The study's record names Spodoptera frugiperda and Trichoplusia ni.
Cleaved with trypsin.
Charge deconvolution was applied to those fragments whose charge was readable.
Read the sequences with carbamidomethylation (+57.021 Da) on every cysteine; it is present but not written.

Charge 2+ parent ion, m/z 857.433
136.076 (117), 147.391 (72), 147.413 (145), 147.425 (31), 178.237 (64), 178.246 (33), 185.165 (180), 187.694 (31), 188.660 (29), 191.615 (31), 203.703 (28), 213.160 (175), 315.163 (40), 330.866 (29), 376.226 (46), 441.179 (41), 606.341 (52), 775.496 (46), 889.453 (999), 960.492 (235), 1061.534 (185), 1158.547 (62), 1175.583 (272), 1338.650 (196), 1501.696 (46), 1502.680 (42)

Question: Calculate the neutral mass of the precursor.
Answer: 1712.851 Da = 2 × (m/z − 1.00728).

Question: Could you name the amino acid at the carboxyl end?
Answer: The residue is arginine (R).

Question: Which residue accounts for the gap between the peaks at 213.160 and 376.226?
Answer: gap=163.066; residue=tyrosine (Y); residue mass=163.063

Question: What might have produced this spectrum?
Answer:
1) VIYYNTAPGEGFQVR, 0.99

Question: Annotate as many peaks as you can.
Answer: 136.076 Y immonium, 185.165 a2, 213.160 b2, 376.226 b3, 441.179 internal YYN, 606.341 y5, 889.453 y8, 960.492 y9, 1061.534 y10, 1158.547 y11-NH3, 1175.583 y11, 1338.650 y12, 1501.696 y13

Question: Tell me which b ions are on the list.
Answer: b2 and b3.

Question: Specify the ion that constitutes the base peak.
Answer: At m/z 889.453: y8, corresponding to the last 8 residues (PGEGFQVR), charge 1+.

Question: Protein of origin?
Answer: Uncharacterized protein LOC113494962 (LOC113494962, A0A7E5VLW1, Trichoplusia ni), residues 329 to 343.

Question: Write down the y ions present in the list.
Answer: y5, y8, y9, y10, y11, y12 and y13.